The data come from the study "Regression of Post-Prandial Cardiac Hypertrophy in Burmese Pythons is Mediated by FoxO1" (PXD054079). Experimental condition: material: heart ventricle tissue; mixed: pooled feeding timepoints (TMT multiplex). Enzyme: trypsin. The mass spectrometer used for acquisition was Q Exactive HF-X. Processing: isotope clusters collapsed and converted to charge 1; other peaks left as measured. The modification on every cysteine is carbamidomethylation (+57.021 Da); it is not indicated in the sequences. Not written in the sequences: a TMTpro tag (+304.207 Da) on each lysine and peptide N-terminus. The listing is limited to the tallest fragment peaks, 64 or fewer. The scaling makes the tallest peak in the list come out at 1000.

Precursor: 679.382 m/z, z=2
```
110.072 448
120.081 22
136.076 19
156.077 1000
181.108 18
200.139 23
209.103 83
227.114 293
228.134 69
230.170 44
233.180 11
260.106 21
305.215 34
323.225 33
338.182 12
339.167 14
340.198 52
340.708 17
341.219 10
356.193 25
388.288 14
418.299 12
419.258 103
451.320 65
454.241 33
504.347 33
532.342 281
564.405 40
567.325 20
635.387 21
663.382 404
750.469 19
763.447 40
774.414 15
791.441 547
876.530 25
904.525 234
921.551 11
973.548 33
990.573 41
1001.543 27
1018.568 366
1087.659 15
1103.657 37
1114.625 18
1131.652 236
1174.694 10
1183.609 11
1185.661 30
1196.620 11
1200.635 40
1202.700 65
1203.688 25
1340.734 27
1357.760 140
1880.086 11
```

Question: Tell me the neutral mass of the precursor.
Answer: Using (m/z − 1.00728) × 2, the mass is 1356.749 Da.

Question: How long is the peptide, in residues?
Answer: Length: 9 residues.

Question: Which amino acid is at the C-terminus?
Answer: The residue is histidine (H).

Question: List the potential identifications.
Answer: NLMQLNLAH
Reliability: 99%

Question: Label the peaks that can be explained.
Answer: 110.072 is imm H | 156.077 is y1 | 200.139 is int. LN-CO | 209.103 is y2-H2O | 227.114 is y2 | 228.134 is int. LN | 260.106 is int. MQ | 305.215 is cleaved tag | 340.198 is y3 | 341.219 is int. LNL | 356.193 is int. QLN | 419.258 is b1 | 454.241 is y4 | 504.347 is a2 | 532.342 is b2 | 567.325 is y5 | 635.387 is a3 | 663.382 is b3 | 763.447 is a4 | 774.414 is b4-NH3 | 791.441 is b4 | 876.530 is a5 | 904.525 is b5 | 990.573 is a6 | 1001.543 is b6-NH3 | 1018.568 is b6 | 1103.657 is a7 | 1114.625 is b7-NH3 | 1131.652 is b7 | 1174.694 is a8 | 1185.661 is b8-NH3 | 1202.700 is b8 | 1203.688 is b8 M+1 | 1357.760 is parent

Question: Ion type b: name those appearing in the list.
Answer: b1, b2, b3, b4, b5, b6, b7 and b8.

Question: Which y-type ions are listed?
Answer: y1, y2, y3, y4 and y5.

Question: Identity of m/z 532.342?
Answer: It is b2 at m/z 532.342: the first 2 residues (NL), charge 1+.

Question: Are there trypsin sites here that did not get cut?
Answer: The peptide contains none.